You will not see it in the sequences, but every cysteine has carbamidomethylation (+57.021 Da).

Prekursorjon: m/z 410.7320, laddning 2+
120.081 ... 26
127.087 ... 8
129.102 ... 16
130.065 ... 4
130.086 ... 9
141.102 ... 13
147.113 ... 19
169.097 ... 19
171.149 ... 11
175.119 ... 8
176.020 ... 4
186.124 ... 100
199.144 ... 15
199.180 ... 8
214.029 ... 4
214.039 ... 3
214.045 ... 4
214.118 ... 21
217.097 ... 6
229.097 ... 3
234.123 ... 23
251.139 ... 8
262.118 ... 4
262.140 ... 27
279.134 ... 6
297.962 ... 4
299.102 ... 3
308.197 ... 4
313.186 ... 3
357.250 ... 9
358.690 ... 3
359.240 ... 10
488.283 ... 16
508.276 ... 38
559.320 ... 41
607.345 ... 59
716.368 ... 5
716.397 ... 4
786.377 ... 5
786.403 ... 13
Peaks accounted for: 147.113 is y1, 262.140 is y2, 508.276 is y4, 607.345 is y5, 214.118 is b2, 313.186 is b3, 559.320 is b5, 129.102 is y1-H2O, 130.086 is y1-NH3, 186.124 is a2, 171.149 is int. VV-CO, 199.144 is int. VV, 120.081 is immonium F
Best match: NVVVFDK, very likely
Calculated monoisotopic mass: 819.4491 Da | Error: +0.5 ppm | Observed mass: 819.449 Da | Residues the ladder does not order: N1-V2, V4-F5

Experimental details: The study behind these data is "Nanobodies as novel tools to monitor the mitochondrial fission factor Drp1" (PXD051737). organism=Homo sapiens. Sample details: strain: U2OS; material: cell lysate pull-down (bound fraction); extract: nanotrap immunoprecipitation. The peptides come from proteins digested with trypsin. Instrument | Q Exactive HF. These are deconvoluted peaks, so an ion of higher charge, the precursor included, can appear at its 1+ m/z.